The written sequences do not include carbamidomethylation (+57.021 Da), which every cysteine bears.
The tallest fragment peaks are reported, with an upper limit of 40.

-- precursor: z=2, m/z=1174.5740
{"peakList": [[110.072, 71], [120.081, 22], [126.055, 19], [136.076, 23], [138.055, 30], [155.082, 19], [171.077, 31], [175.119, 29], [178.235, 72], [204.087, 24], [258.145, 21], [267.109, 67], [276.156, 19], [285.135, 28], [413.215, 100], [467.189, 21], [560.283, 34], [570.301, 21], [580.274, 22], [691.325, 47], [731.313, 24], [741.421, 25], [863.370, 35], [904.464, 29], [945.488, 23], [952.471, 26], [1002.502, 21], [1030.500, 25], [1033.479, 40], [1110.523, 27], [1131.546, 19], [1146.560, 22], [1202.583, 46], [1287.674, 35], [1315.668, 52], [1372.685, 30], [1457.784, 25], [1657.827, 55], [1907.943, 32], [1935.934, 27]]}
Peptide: ALCDRDVTVTAIGIGDMFHEK
Probability correct: 99%
Modifications: only the fixed ones
Monoisotopic mass: 2347.1301 Da
Bond coverage: 12 of 20
Source protein: Collagen alpha-2(VI) chain (COL6A2, P12110)
Observed mass: 2347.133 Da
Peak identities:
mz,ion
276.156,y(2)
413.215,y(3)
560.283,y(4)
691.325,y(5)
863.370,y(7)
1033.479,y(9)
1146.560,y(10)
1002.502,y(18)^2
731.313,b(6)
1030.500,b(9)
1131.546,b(10)
1202.583,b(11)
1315.668,b(12)
1372.685,b(13)
1657.827,b(16)
1935.934,b(18)
258.145,y(2)-H2O
1287.674,a(12)
1907.943,a(18)
267.109,internal HE
285.135,internal FH
110.072,immonium H
120.081,immonium F

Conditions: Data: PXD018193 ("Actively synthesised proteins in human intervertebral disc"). Sample from Homo sapiens. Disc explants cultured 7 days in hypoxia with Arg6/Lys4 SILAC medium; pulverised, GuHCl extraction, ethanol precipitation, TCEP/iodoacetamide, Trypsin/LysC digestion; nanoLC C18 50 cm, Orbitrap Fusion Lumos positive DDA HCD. Conditions of this sample: material: annulus fibrosus; clinical group: adolescent idiopathic scoliosis (young, non-degenerated); treatment: ex vivo explant culture with heavy arginine and lysine in hypoxia (1% oxygen); time: 7 days; medium: arginine- and lysine-free alpha-MEM with 10% dialysed FBS, Arg6 and Lys4. Digestion enzyme: trypsin. How were the spectra acquired? On Orbitrap Fusion Lumos, using HCD.